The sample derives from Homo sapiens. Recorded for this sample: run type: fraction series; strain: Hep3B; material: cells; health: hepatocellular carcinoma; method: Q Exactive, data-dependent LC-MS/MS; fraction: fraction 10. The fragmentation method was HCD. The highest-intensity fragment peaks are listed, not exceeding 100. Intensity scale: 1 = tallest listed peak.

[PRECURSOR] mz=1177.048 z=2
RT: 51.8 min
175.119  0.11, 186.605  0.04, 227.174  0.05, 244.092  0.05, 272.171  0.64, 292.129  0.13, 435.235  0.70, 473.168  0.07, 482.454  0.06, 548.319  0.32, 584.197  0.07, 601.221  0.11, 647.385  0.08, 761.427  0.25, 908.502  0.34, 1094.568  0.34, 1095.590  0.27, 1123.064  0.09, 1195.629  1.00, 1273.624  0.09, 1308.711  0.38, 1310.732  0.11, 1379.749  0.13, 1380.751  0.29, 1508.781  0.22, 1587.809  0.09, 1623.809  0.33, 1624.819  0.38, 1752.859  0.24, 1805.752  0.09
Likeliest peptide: DEGGNQQDEAITWFNVIYPR via the M+1 peak
Confidence in the match: good, 85%
Alternatives: n/a
Modifications: none
Elemental formula: C104H150N28O35
Monoisotopic mass: 2351.0818 Da
Explained intensity: 82%
Bond coverage: 15 of 19
Protein match: Bifunctional arginine demethylase and lysyl-hydroxylase JMJD6 (JMJD6, Q6NYC1)
Species: Homo sapiens
Observed mass: 2352.081 Da (M+1 peak)
Order not shown by the fragments: D1-N5
Identified fragments: 175.119 -> y1 | 244.092 -> internal QD | 272.171 -> y2 | 435.235 -> y3 | 473.168 -> b5 | 548.319 -> y4 | 584.197 -> b6-NH3 | 601.221 -> b6 | 647.385 -> y5 | 761.427 -> y6 | 908.502 -> y7 | 1094.568 -> y8 | 1195.629 -> y9 | 1308.711 -> y10 | 1379.749 -> y11 | 1380.751 -> y11 isotope | 1508.781 -> y12 | 1623.809 -> y13 | 1624.819 -> y13 isotope